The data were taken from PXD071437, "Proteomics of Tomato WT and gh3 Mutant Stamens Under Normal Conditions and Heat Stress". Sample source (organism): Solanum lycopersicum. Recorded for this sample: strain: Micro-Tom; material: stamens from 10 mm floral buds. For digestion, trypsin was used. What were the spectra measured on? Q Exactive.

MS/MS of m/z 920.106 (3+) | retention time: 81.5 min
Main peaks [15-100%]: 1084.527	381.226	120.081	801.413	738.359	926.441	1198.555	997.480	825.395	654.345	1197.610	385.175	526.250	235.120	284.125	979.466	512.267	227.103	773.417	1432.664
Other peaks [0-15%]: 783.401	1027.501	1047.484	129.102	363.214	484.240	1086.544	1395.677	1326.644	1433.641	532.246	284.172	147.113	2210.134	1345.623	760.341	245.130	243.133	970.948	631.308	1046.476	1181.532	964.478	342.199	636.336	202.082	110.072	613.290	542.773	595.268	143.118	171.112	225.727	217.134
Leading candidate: FPSAEVGLPEGIESFNSATSPEMPHK
Confidence: 98%
PTMs: none | Share of listed intensity explained: 88% | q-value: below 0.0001 | Source protein: Glycosyltransferase (GAME1, A0A3Q7H9C9) | Protein's organism: Solanum lycopersicum
Explained peaks: 1084.527: b11, 381.226: y3, 120.081: immonium F, 801.413: b8, 738.359: y6, 926.441: y8, 1198.555: y11, 997.480: y9, 825.395: y7, 1197.610: b12, 385.175: int PSAE, 526.250: int PEGIE, 235.120: int PH, 284.125: int PEG, 979.466: y18++, 512.267: y4, 227.103: int PE, 773.417: a8, 1432.664: y13, 783.401: b8-H2O, 1027.501: b10, 129.102: y1-H2O, 363.214: y3-H2O, 484.240: int PSAEV, 1395.677: b14-H2O, 1326.644: b13, 532.246: b5, 284.172: y2, 147.113: y1, 1345.623: y12, 245.130: b2, 243.133: int IE, 970.948: y18-NH3++, 631.308: b6, 1181.532: y11-NH3, 202.082: int NS, 110.072: immonium H, 613.290: b6-H2O, 143.118: int GL-CO, 171.112: int GL, 217.134: a2